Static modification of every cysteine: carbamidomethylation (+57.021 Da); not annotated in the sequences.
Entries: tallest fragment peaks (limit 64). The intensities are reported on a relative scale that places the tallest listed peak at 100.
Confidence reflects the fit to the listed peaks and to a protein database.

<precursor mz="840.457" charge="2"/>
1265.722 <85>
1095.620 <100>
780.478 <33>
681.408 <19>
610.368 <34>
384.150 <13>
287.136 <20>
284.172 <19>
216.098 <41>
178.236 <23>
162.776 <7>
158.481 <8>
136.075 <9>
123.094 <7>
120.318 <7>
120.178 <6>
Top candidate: SGAAQGLSEVVAGLGVHK
How sure: probable
Modifications: none; Elemental formula: C72H122N22O24; Monoisotopic mass: 1678.9002 Da; Share of listed intensity explained: 81%; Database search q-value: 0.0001; Observed mass: 1678.899 Da
Peak annotations:
- 1095.620: y11
- 1265.722: y13
- 216.098: b3
- 610.368: y6
- 780.478: y8
- 287.136: b4
- 681.408: y7
- 284.172: y2

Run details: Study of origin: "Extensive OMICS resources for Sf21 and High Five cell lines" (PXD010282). Species in the dataset: Spodoptera frugiperda and Trichoplusia ni. Recorded for this sample: strain: High Five; material: cells; extract: tryptic peptides, high pH reversed-phase prefractionated; method: MaxQuant Andromeda peak list, HCD FTMS. The protein sample was treated with trypsin for digestion. The peak lists were processed by MaxQuant, which moves fragments of known charge to their 1+ m/z.